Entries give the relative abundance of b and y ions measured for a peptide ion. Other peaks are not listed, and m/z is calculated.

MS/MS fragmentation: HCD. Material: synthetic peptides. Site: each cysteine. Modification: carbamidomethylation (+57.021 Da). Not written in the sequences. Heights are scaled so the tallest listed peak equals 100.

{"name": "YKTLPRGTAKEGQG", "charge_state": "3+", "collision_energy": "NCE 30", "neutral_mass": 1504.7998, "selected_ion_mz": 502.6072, "x": [204.098, 292.166, 393.213, 494.782, 500.762, 557.304, 607.828, 671.875, 1000.517], "relInt": [2, 9, 1, 2, 11, 10, 100, 17, 2], "annotation": ["y2", "b2", "b3", "b9^2+", "y10^2+", "y11^2+", "y12^2+", "y13^2+", "y10"]}

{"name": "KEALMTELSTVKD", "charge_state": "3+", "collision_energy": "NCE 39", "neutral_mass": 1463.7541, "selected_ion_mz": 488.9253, "x": [134.045, 258.145, 262.140, 329.182, 361.208, 442.266, 462.256, 549.288, 573.307, 662.372, 674.354, 791.415, 803.397, 892.462], "relInt": [19, 21, 100, 14, 26, 45, 19, 50, 26, 17, 10, 3, 22, 3], "annotation": ["y1", "b2", "y2", "b3", "y3", "b4", "y4", "y5", "b5", "y6", "b6", "y7", "b7", "y8"]}

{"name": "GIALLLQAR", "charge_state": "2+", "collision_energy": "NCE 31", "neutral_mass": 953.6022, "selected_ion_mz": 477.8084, "x": [171.113, 175.119, 242.150, 246.156, 300.695, 355.234, 357.237, 374.215, 468.318, 487.299, 600.383, 713.467, 784.504], "relInt": [52, 9, 66, 8, 4, 22, 2, 26, 5, 82, 100, 43, 75], "annotation": ["b2", "y1", "b3", "y2", "y5^2+", "b4", "y6^2+", "y3", "b5", "y4", "y5", "y6", "y7"]}

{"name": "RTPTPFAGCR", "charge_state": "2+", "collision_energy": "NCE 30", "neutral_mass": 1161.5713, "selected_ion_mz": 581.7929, "x": [175.119, 277.158, 354.168, 392.171, 453.219, 456.257, 700.378, 707.329, 771.415, 828.436, 905.430, 988.467, 1006.477], "relInt": [69, 7, 17, 5, 6, 36, 24, 41, 38, 26, 100, 42, 98], "annotation": ["y1", "b5^2+", "y6^2+", "y3", "y8^2+", "b4", "b6", "y6", "b7", "b8", "y8", "b9", "y9"]}

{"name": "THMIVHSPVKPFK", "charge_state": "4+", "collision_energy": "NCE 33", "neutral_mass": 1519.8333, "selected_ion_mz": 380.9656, "x": [147.113, 196.121, 239.114, 294.181, 313.852, 358.229, 360.187, 370.154, 391.234, 403.703, 452.229, 458.917, 470.274, 483.238, 501.763, 576.350, 582.307, 618.397, 715.450, 719.366, 802.482, 806.398], "relInt": [63, 38, 98, 70, 4, 18, 33, 85, 100, 29, 11, 2, 12, 39, 3, 3, 33, 8, 18, 4, 10, 5], "annotation": ["y1", "y3^2+", "b2", "y2", "y8^3+", "y6^2+", "b6^2+", "b3", "y3", "b7^2+", "b8^2+", "b12^3+", "y8^2+", "b4", "b9^2+", "y10^2+", "b5", "y5", "y6", "b6", "y7", "b7"]}